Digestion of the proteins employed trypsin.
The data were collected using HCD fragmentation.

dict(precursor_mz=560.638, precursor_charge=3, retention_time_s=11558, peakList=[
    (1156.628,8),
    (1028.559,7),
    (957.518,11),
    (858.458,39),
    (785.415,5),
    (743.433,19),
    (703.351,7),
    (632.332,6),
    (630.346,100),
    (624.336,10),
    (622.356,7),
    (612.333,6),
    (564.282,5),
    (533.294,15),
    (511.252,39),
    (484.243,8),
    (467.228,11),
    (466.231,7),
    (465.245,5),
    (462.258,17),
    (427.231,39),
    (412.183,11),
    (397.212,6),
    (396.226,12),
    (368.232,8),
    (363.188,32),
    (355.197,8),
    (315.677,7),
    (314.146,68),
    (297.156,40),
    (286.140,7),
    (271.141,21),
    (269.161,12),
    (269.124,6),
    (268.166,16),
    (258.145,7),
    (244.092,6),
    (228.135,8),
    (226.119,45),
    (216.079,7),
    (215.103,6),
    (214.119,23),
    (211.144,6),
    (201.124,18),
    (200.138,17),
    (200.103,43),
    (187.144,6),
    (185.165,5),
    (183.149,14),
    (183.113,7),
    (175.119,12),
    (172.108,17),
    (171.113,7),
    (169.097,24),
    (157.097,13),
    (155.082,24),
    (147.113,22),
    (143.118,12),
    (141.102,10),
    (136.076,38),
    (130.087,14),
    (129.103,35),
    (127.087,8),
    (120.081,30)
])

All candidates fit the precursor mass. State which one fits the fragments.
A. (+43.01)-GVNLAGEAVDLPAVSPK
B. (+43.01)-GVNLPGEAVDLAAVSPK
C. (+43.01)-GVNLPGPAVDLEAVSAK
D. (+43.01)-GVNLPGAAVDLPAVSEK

Answer: D, (+43.01)-GVNLPGAAVDLPAVSEK. b and y ions matched in the spectrum: 4 for A, 5 for B, 5 for C and 14 for D.

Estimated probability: 0.99
Fragment matches: 127.087 PG-28 internal, 129.103 y(1)-18, 130.087 y(1)-17, 141.102 PA-28 internal, 143.118 AV-28 internal, 147.113 y(1), 155.082 PG internal, 169.097 PA internal, 171.113 AV internal, 172.108 a(2), 183.149 LP-28 internal, 200.103 b(2), 200.138 NL-28 internal, 211.144 LP internal, 214.119 VN internal, 215.103 VD internal, 226.119 PGA internal, 228.135 NL internal, 258.145 y(2)-18, 268.166 LPG internal, 286.140 AVD internal, 297.156 PGAA internal, 314.146 b(3), 315.677 y(6)^2, 355.197 PAVS internal, 363.188 y(3), 396.226 PGAAV internal, 427.231 b(4), 462.258 y(4), 484.243 PAVSE internal, 511.252 PGAAVD internal, 533.294 y(5), 564.282 b(6)-17, 612.333 y(6)-18, 630.346 y(6), 743.433 y(7), 858.458 y(8), 957.518 y(9), 1028.559 y(10), 1156.628 y(12)